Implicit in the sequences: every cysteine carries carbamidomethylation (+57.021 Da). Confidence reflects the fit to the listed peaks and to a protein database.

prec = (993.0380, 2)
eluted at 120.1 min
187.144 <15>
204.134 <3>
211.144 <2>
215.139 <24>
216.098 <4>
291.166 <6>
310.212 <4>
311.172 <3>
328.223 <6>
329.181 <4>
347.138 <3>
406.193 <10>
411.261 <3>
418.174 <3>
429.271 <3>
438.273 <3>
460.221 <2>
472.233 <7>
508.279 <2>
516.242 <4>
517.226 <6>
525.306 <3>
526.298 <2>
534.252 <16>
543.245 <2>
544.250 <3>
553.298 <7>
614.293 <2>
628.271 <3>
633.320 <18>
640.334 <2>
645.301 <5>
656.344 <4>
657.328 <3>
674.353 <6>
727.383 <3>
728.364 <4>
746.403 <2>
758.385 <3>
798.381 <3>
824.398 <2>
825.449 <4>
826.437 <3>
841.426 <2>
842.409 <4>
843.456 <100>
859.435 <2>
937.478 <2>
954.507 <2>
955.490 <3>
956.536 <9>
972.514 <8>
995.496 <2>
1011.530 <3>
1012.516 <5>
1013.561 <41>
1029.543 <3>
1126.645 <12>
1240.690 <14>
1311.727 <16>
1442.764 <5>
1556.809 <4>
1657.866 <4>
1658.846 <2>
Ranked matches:
#1 TIITNMANLGIPIVQDSGK (high)
PTMs: none | Chemical formula: C86H149N23O28S | From protein: Syntaxin binding protein 1 (NEMVEDRAFT_v1g98056, A7RYS1) | Protein positions: 412-430 | Species: Nematostella vectensis
Explained peaks: 187.144 a2, 204.134 y2, 211.144 int IP, 215.139 b2, 216.098 int TN, 291.166 y3, 310.212 b3-18, 311.172 int ITN-18, 328.223 b3, 329.181 int ITN, 347.138 int TNM, 406.193 y4, 411.261 b4-18, 418.174 int TNMA, 429.271 b4, 438.273 int PIVQ, 460.221 int ITNM, 516.242 y5-18, 517.226 y5-17, 525.306 b5-18, 534.252 y5, 553.298 int PIVQD, 633.320 y6, 640.334 int PIVQDS, 656.344 b6-18, 657.328 b6-17, 674.353 b6, 727.383 b7-18, 728.364 b7-17, 746.403 y7, 825.449 y8-18, 826.437 y8-17, 841.426 b8-18, 842.409 b8-17, 843.456 y8, 859.435 b8, 954.507 b9-18, 955.490 b9-17, 956.536 y9, 972.514 b9, 1011.530 b10-18, 1012.516 b10-17, 1013.561 y10, 1029.543 b10, 1126.645 y11, 1240.690 y12, 1311.727 y13, 1442.764 y14, 1556.809 y15, 1657.866 y16

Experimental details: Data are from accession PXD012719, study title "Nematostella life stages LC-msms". The sample was obtained from Nematostella vectensis. The peptides come from proteins digested with trypsin. Spectra were recorded on Q Exactive using HCD fragmentation.